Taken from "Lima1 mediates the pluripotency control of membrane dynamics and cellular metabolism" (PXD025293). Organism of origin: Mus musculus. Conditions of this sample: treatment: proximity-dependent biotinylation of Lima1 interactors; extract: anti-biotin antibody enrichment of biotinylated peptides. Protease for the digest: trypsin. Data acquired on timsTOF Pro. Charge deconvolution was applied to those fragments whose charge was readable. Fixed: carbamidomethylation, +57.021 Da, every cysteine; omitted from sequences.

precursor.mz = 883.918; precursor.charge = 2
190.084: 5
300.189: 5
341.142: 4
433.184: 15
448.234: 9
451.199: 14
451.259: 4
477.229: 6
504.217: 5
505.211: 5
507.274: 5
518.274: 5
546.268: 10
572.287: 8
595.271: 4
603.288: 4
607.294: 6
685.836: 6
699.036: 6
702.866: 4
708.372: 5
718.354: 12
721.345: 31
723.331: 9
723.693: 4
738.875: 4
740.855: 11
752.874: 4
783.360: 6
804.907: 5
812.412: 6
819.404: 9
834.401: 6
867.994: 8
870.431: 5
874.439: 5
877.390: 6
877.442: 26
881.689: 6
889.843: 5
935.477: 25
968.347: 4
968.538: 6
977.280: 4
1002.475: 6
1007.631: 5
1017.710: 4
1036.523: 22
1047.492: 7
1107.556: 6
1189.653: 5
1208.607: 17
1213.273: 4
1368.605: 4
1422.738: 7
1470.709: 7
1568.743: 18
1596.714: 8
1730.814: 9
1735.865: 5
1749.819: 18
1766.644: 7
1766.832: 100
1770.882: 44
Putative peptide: AQSLGNM(ox)SQICICIR [very weak]
Precursor neutral mass: 1765.821 Da
Fragment assignments:
m/z 448.234: y3
m/z 721.345: y5
m/z 740.855: y12(2+)
m/z 1766.832: precursor